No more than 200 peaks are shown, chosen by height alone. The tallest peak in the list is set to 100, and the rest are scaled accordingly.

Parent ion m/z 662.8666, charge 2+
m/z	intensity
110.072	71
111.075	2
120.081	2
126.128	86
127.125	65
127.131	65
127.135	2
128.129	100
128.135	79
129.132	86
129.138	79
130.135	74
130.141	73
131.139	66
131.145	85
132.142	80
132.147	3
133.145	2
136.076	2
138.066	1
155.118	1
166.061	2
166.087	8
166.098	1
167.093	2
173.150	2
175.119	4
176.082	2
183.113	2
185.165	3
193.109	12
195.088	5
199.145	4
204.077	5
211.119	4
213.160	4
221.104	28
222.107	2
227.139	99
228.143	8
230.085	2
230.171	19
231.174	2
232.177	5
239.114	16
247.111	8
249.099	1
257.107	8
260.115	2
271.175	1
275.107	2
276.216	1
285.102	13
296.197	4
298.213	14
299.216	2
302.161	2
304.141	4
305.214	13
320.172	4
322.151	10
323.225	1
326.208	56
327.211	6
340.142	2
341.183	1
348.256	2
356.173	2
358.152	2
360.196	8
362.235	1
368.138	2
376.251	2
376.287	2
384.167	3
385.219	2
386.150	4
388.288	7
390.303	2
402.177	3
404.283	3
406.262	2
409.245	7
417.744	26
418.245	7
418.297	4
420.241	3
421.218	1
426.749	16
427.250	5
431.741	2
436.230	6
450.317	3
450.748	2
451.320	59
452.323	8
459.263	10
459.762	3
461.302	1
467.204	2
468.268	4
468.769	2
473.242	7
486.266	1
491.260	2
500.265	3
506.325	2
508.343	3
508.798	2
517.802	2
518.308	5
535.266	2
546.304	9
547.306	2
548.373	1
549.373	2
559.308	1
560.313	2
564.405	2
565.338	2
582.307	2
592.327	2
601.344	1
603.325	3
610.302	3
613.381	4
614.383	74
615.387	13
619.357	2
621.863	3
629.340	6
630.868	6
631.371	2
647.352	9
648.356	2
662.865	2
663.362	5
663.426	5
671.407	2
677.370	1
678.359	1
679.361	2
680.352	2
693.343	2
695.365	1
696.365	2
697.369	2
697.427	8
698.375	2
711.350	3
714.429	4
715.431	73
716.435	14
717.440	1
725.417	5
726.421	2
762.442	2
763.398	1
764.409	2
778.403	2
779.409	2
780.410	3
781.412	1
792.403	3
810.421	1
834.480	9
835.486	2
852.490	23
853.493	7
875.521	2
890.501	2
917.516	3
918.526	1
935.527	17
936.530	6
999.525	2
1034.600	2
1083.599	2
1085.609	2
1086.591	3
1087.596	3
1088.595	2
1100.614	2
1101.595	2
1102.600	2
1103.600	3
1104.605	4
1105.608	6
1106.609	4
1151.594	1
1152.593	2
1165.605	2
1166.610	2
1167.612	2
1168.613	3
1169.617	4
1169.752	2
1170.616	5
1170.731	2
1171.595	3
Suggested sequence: [+42.0106]-ALVM[+15.9949]HTYK[+304.2071] (high, 99%)
Modified residues: acetylation on the N-terminus, oxidation on M4 and a TMTpro tag on K8; Chemical formula: C54[13C]7H98N12[15N]2O16S; Share of listed intensity explained: 84%; Cleavages seen: 6 of 7; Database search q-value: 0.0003; Protein: Probable elongation factor 1-gamma 2 (At1g57720, Q9FVT2); Residues: 2-9; Species: Arabidopsis thaliana; Order taken from the database: A1-L2
Peak identities: immonium H (110.07), immonium H M+1 (111.08), reporter ion (126.13), reporter ion (127.13), reporter ion (127.13), reporter ion (127.14), reporter ion (128.13), reporter ion (128.14), reporter ion (129.13), reporter ion (129.14), reporter ion (130.14), reporter ion (130.14), reporter ion (131.14), reporter ion (131.15), reporter ion (132.14), reporter ion (132.15), reporter ion (133.15), immonium Y (136.08), int(LV-CO) (185.17), a2 (199.15), int(HT-CO) (211.12), int(LV) (213.16), int(HT-H2O) (221.10), int(HT-H2O) M+1 (222.11), b2 (227.14), b2 M+1 (228.14), int(HT) (239.11), int(VM[+15.9949]) (247.11), int(M[+15.9949]H-CO) (257.11), int(M[+15.9949]H) (285.10), a3 (298.21), a3 M+1 (299.22), whole tag (305.21), b3 (326.21), b3 M+1 (327.21), int(LVM[+15.9949]) (360.20), int(M[+15.9949]HT-H2O) (368.14), int(VM[+15.9949]H) (384.17), int(M[+15.9949]HT) (386.15), int(HTY) (402.18), b4-CH4SO (409.25), y4-H2O^2 (417.74), y4-H2O^2 M+1 (418.25), y4^2 (426.75), y4^2 M+1 (427.25), y1 (451.32), y1 M+1 (452.32), y5-CH4SO^2 (468.27), y5-CH4SO^2 M+1 (468.77), b4 (473.24), y5-H2O^2 (491.26), y5^2 (500.27), b5-CH4SO (546.30), b5-CH4SO M+1 (547.31), a5 (582.31), b5 (610.30), y2 (614.38), y2 M+1 (615.39), precursor-CH4SO^2 (630.87), precursor-CH4SO^2 M+1 (631.37), b6-CH4SO (647.35), b6-CH4SO M+1 (648.36), precursor^2 (662.87), b6-H2O (693.34), y3-H2O (697.43), b6 (711.35), y3 (715.43), y3 M+1 (716.44), y3 M+2 (717.44), b7-CH4SO (810.42), y4-H2O (834.48), y4-H2O M+1 (835.49), y4 (852.49), y4 M+1 (853.49), y5-CH4SO (935.53), y5-CH4SO M+1 (936.53), y5 (999.53), y6-CH4SO (1034.60)

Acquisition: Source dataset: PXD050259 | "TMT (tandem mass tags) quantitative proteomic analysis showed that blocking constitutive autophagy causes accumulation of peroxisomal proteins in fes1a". The biological source of the sample is Arabidopsis thaliana. Sample conditions: material: seedlings; medium: MS solid medium. Proteins were digested with trypsin. Acquisition: HCD on Q Exactive HF.